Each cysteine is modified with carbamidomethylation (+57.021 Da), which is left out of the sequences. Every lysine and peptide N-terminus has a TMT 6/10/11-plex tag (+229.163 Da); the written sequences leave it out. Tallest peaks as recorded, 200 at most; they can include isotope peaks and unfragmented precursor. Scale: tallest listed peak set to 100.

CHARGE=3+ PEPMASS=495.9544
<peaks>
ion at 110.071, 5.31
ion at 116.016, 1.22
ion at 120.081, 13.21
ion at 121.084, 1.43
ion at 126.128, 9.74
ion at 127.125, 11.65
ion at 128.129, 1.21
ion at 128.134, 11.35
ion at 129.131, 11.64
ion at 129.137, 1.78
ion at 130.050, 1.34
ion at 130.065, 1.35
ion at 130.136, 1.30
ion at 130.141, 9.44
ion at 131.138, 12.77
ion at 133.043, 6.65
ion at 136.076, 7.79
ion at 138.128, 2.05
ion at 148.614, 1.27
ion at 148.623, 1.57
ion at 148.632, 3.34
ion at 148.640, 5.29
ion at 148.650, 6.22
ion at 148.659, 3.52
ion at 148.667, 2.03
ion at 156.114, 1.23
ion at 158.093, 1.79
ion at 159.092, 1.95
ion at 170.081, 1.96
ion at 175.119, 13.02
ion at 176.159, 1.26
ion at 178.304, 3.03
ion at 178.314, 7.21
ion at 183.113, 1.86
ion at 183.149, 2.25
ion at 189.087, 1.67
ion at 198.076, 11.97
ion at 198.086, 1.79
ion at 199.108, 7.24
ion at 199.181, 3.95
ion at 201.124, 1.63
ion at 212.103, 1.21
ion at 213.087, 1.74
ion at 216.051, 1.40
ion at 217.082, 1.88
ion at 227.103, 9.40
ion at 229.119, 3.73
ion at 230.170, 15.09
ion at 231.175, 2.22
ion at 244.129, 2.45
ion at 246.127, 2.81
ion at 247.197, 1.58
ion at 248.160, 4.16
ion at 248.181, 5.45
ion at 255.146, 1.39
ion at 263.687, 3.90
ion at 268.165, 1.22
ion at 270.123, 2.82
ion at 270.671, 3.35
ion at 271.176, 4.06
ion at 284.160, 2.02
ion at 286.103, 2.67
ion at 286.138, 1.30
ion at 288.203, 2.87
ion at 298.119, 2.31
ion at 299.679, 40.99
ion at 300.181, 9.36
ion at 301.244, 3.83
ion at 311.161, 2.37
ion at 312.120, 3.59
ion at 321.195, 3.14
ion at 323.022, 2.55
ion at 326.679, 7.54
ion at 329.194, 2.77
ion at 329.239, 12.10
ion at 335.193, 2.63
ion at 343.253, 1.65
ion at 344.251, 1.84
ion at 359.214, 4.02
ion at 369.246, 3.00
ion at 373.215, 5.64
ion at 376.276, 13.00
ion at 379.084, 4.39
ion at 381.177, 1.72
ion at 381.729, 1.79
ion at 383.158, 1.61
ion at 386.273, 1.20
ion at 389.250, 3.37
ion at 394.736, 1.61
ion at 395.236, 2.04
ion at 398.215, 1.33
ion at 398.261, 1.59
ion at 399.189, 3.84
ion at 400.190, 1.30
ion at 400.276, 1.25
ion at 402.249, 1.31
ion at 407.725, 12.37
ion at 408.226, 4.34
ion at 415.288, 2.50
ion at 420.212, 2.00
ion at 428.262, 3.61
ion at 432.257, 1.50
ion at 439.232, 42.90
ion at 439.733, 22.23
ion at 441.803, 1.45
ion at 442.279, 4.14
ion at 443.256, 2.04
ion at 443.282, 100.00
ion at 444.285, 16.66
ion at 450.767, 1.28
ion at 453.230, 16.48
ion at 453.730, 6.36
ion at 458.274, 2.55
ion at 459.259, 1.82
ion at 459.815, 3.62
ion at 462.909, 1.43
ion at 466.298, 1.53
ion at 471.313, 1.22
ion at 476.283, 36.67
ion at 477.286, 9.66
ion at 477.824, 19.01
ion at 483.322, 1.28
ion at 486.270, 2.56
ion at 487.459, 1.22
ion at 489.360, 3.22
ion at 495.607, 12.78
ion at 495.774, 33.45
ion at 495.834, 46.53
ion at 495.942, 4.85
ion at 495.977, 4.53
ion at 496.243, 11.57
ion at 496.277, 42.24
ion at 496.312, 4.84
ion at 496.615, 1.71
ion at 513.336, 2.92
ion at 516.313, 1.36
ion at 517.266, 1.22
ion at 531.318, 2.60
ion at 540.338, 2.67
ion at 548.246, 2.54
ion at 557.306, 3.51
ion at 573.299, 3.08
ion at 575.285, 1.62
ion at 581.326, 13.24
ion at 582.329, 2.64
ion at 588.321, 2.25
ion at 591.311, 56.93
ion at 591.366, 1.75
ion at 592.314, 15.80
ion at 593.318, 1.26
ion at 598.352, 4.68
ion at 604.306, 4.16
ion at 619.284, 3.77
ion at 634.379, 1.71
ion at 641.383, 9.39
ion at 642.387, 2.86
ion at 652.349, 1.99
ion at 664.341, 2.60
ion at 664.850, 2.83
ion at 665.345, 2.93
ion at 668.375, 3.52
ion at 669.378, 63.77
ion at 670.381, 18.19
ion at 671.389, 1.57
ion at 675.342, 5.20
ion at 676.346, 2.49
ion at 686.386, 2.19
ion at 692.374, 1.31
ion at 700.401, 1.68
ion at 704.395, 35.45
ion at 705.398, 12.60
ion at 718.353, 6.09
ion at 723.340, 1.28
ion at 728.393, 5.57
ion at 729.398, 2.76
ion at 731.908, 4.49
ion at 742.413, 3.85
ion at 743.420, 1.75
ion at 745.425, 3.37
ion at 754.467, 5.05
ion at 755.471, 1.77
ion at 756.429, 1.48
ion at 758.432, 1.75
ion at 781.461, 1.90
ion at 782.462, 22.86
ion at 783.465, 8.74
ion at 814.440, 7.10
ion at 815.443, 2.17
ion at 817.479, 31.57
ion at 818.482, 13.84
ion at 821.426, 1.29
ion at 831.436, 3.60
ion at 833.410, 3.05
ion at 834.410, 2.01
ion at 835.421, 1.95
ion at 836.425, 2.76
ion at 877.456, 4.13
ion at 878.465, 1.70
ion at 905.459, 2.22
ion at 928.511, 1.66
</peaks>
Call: VNPELIDSTIR (99%)
Modified residues: only the fixed ones | Molecular formula: C62[13C]4H113N16[15N]O21 | Calculated monoisotopic mass: 1484.8401 Da | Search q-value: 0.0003 | Neutral mass: 1484.841 Da
Assignments: 126.128 is reporter ion, 127.125 is reporter ion, 128.129 is reporter ion, 128.134 is reporter ion, 129.131 is reporter ion, 129.137 is reporter ion, 130.136 is reporter ion, 130.141 is reporter ion, 131.138 is reporter ion, 158.093 is y1-NH3, 175.119 is y1, 189.087 is internal ST, 199.108 is internal PE-CO, 201.124 is internal ID-CO, 212.103 is internal NP, 227.103 is internal PE, 229.119 is internal ID, 230.170 is tag ion, 231.175 is tag ion M+1, 271.176 is y2-NH3, 288.203 is y2, 301.244 is a1, 329.239 is b1, 389.250 is y3, 415.288 is a2, 443.282 is b2, 444.285 is b2 M+1, 458.274 is y4-H2O, 459.259 is y4-NH3, 476.283 is y4, 477.286 is y4 M+1, 540.338 is b3, 573.299 is y5-H2O, 591.311 is y5, 592.314 is y5 M+1, 593.318 is y5 M+2, 641.383 is a4, 642.387 is a4 M+1, 652.349 is b4-NH3, 669.378 is b4, 670.381 is b4 M+1, 671.389 is b4 M+2, 686.386 is y6-H2O, 704.395 is y6, 705.398 is y6 M+1, 754.467 is a5, 755.471 is a5 M+1, 782.462 is b5, 783.465 is b5 M+1, 817.479 is y7, 818.482 is y7 M+1, 928.511 is y8-H2O

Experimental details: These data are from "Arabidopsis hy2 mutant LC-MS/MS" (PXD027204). Sample source (organism): Arabidopsis thaliana. Recorded for this sample: strain: Col-4; material: seedlings; genotype: wild type; medium: half-strength Murashige and Skoog, 1% sucrose, agar; fraction: 5. The proteins had been digested by trypsin. Spectra were acquired by HCD fragmentation; the instrument was Orbitrap Fusion Lumos.